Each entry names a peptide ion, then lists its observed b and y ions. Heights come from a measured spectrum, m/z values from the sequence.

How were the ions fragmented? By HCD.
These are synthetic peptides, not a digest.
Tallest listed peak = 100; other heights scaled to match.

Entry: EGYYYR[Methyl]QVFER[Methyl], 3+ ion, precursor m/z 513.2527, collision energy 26
[
704.854; 10 y10^2+
692.373; 4 y5
676.343; 17 y9^2+
594.812; 63 y8^2+
564.314; 6 y4
513.280; 100 y7^2+
465.246; 25 y3
431.748; 24 y6^2+
318.177; 3 y2
233.126; 2 y3^2+
189.135; 3 y1
187.071; 2 b2
]

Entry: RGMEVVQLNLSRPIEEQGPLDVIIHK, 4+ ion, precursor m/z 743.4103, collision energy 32
[
1231.147; 3 b22^2+
1181.613; 10 b21^2+
1150.142; 10 y20^2+
1124.099; 3 b20^2+
1086.113; 25 y19^2+
1067.557; 4 b19^2+
1029.571; 42 y18^2+
1027.535; 16 b9
1019.031; 76 b18^2+
991.594; 56 y9
990.520; 54 b17^2+
972.549; 16 y17^2+
934.572; 38 y8
926.491; 72 b16^2+
916.007; 24 y16^2+
913.492; 29 b8
872.491; 2 y15^2+
861.970; 39 b15^2+
800.408; 79 b7
797.448; 21 b14^2+
794.441; 3 y14^2+
724.435; 49 y6
692.380; 27 b12^2+
689.372; 4 y12^2+
679.690; 7 b18^3+
672.350; 82 b6
609.408; 25 y5
573.281; 100 b5
570.813; 7 b10^2+
514.271; 7 b9^2+
510.340; 25 y4
496.300; 31 y9^2+
474.213; 22 b4
467.790; 50 y8^2+
457.250; 10 b8^2+
400.708; 11 b7^2+
397.256; 27 y3
336.679; 28 b6^2+
287.144; 5 b5^2+
284.172; 47 y2
242.150; 6 y6^3+
173.089; 3 b3^2+
147.113; 19 y1
]

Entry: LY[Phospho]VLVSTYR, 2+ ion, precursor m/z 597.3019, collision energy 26
[
1080.513; 18 y8
837.483; 74 y7
755.374; 2 b6
738.414; 61 y6
668.342; 19 b5
625.330; 71 y5
569.273; 55 b4
526.262; 100 y4
456.189; 78 b3
439.230; 11 y3
357.121; 93 b2
338.182; 6 y2
175.119; 5 y1
]

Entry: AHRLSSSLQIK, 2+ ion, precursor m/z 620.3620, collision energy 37
[
1093.611; 10 b10
1031.621; 3 y9
980.527; 100 b9
875.520; 3 y8
852.469; 82 b8
762.436; 4 y7
739.385; 40 b7
675.404; 1 y6
652.353; 5 b6
584.844; 2 y10^2+
565.320; 7 b5
547.309; 5 b10^2+
501.340; 2 y4
490.767; 38 b9^2+
478.288; 3 b4
426.738; 28 b8^2+
388.255; 4 y3
370.196; 28 b7^2+
365.204; 11 b3
326.680; 3 b6^2+
260.197; 35 y2
209.103; 15 b2
147.113; 55 y1
]

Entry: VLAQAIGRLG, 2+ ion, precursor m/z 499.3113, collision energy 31
[
898.547; 11 y9
809.499; 2 b8
785.463; 100 y8
714.426; 40 y7
586.367; 75 y6
515.330; 37 y5
483.293; 6 b5
449.777; 2 y9^2+
412.255; 4 b4
405.253; 2 b8^2+
402.246; 33 y4
393.235; 4 y8^2+
357.716; 5 y7^2+
345.224; 2 y3
284.197; 14 b3
258.169; 2 y5^2+
213.160; 60 b2
]

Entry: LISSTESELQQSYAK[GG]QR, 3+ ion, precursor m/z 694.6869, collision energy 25
[
1451.724; 3 y11
1364.692; 2 y10
1235.649; 7 y9
1122.565; 17 y8
1088.547; 1 b10
994.506; 24 y7
984.985; 7 y16^2+
928.443; 100 y15^2+
884.927; 12 y14^2+
866.448; 28 y6
847.404; 4 b8
841.411; 9 y13^2+
790.887; 7 y12^2+
779.416; 16 y5
726.365; 10 y11^2+
682.849; 1 y10^2+
631.330; 2 b6
618.328; 2 y9^2+
616.353; 19 y4
561.786; 2 y8^2+
545.315; 11 y3
497.757; 1 y7^2+
433.728; 1 y6^2+
390.212; 2 y5^2+
314.207; 5 b3
303.178; 9 y2
227.175; 30 b2
175.119; 4 y1
]

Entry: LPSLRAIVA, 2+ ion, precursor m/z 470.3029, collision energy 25
[
850.551; 4 b8
826.515; 20 y8
751.482; 19 b7
729.462; 29 y7
642.430; 3 y6
638.398; 7 b6
529.346; 2 y5
425.779; 20 b8^2+
413.761; 100 y8^2+
376.245; 14 b7^2+
319.703; 6 b6^2+
298.176; 1 b3
211.144; 9 b2
189.123; 12 y2
]

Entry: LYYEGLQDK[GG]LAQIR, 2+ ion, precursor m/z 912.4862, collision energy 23
[
1649.853; 8 b13
1547.818; 7 y12
1536.769; 8 b12
1408.711; 12 b11
1384.754; 13 y11
1337.674; 15 b10
1255.712; 47 y10
1224.589; 10 b9
1198.690; 10 y9
1085.606; 42 y8
982.452; 12 b8
957.548; 35 y7
867.425; 11 b7
855.944; 29 y13^2+
842.521; 20 y6
774.412; 100 y12^2+
739.366; 14 b6
692.881; 23 y11^2+
628.359; 11 y10^2+
626.282; 9 b5
600.383; 19 y5
599.849; 2 y9^2+
569.261; 14 b4
487.299; 34 y4
440.218; 15 b3
416.262; 26 y3
288.203; 19 y2
277.155; 21 b2
175.119; 25 y1
]

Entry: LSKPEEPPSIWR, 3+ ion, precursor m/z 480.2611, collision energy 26
[
1110.558; 7 y9
884.462; 3 y7
781.409; 3 b7
755.420; 24 y6
684.356; 36 b6
663.346; 22 y11^2+
658.367; 89 y5
619.830; 11 y10^2+
561.314; 33 y4
555.783; 15 y9^2+
555.314; 4 b5
474.282; 9 y3
439.735; 4 b8^2+
391.208; 19 b7^2+
378.214; 100 y6^2+
361.198; 7 y2
342.682; 6 b6^2+
329.687; 17 y5^2+
201.123; 7 b2
175.119; 5 y1
]

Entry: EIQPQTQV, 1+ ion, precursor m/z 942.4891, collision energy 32
[
825.410; 2 b7
700.362; 2 y6
697.352; 3 b6
596.304; 2 b5
572.304; 100 y5
475.251; 4 y4
371.193; 11 b3
347.193; 25 y3
246.145; 5 y2
243.134; 3 b2
]